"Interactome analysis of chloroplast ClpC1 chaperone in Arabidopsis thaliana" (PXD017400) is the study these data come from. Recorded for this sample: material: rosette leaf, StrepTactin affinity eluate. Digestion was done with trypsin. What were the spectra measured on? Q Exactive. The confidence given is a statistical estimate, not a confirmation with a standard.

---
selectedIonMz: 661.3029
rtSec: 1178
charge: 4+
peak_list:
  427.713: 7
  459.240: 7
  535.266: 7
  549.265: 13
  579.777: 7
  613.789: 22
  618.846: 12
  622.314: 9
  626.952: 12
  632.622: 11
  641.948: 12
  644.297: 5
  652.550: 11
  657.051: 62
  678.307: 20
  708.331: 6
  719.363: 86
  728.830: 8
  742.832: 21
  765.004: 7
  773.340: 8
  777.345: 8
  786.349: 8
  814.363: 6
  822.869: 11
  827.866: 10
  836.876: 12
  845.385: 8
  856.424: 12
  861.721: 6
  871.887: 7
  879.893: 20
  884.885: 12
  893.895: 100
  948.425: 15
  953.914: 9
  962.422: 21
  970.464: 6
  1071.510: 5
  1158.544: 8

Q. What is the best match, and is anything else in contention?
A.
1. RRPGGGSGEGWEEESTNHPYHFR	0.99

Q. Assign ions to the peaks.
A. 427.713 (b9^2), 459.240 (y3), 549.265 (b11^2), 579.777 (y9^2), 613.789 (b12^2), 622.314 (y4), 641.948 (b18^3), 644.297 (y10^2), 657.051 (parent-17^4), 678.307 (b13^2), 719.363 (y5), 742.832 (b14^2), 773.340 (y12^2), 777.345 (y21^3), 786.349 (b15^2), 827.866 (b16-18^2), 836.876 (b16^2), 856.424 (y6), 884.885 (b17-18^2), 893.895 (b17^2), 953.914 (b18-17^2), 962.422 (b18^2), 970.464 (y7), 1071.510 (y8), 1158.544 (y9)

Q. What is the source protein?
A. Vicilin-like seed storage protein At3g22640 (PAP85, Q9LUJ7), residues 45 to 67; number of other genes with the same peptide: 2.

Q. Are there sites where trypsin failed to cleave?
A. Missed cleavage count: 1; located after R1.

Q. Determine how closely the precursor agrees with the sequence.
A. theoretical_mz=661.3024; error=+0.7 ppm.